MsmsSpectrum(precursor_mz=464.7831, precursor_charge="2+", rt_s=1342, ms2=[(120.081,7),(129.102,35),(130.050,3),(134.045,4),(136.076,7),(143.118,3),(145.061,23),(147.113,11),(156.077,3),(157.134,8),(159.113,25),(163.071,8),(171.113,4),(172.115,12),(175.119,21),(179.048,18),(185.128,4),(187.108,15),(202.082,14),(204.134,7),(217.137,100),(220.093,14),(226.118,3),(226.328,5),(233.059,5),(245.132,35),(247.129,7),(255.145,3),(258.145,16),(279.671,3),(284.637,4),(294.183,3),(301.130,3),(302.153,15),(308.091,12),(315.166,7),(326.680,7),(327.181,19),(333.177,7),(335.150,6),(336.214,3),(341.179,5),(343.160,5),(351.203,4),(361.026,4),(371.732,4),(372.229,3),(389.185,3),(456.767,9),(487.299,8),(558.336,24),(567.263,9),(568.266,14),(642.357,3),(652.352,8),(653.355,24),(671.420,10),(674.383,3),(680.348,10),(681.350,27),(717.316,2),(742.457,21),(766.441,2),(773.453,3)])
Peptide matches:
1) SVAIASKPR	99%
Elemental formula: C40H73N13O12
Theoretical neutral mass: 927.5502 Da
Cleavages seen: 5 of 8
Termini: one end was not made by the enzyme
Fragment annotation: 159.113 (a(2)+) | 558.336 (y(5)+) | 742.457 (y(7)+) | 175.119 (y(1)+) | 258.145 (b(3)+) | 187.108 (b(2)+) | 671.420 (y(6)+) | 487.299 (y(4)+) | 371.732 (y(7)++) | 255.145 (y(2)-NH3+) | 279.671 (y(5)++) | 336.214 (y(6)++)

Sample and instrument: The sample was prepared from Rattus norvegicus. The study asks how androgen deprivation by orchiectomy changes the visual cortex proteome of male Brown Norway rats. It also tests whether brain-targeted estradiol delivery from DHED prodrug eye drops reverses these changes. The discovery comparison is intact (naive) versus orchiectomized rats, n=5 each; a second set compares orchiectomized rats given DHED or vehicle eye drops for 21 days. The sample: strain: Brown Norway; material: visual cortex. The protease used was trypsin. Acquisition was done on Orbitrap Exploris 480.